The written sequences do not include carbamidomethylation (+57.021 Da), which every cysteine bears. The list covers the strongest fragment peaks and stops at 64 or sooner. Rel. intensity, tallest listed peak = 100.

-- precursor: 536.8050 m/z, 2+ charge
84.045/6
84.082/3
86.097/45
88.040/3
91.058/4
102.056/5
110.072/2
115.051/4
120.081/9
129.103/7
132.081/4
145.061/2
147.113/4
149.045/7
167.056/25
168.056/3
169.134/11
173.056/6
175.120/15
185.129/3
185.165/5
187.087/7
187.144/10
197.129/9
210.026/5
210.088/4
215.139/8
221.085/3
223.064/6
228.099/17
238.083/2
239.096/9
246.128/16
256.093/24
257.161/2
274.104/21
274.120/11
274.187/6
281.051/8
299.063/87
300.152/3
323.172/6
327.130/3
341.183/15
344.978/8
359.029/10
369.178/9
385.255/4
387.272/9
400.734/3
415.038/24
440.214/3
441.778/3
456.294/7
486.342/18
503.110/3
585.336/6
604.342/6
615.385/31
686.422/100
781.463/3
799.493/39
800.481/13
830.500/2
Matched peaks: 175.120 [y1 +R], 274.187 [y2 +V], 387.272 [y3 +L], 486.342 [y4 +V], 615.385 [y5 +E], 686.422 [y6 +A], 173.056 [b2 +DG], 274.104 [b3 +T], 257.161 [y2-NH3], 441.778 [y8-H2O(2+)], 256.093 [b3-H2O], 369.178 [b4-H2O], 440.214 [b5-H2O], 88.040 [a1], 145.061 [a2], 185.129 [int(IA)], 187.144 [int(TI-CO)], 197.129 [int(TI-H2O)], 215.139 [int(TI)], 84.045 [imm E-H2O], 86.097 [imm L/I], 102.056 [imm E]
Hits:
- DGTIAEVLVR (confidence 0.99)
Molecular formula: C46H81N13O16 | Cleavages seen: 8 of 9 | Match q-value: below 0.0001 | Measured neutral mass: 1071.595 Da

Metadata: The peptides come from proteins digested with trypsin. Acquired on Q Exactive.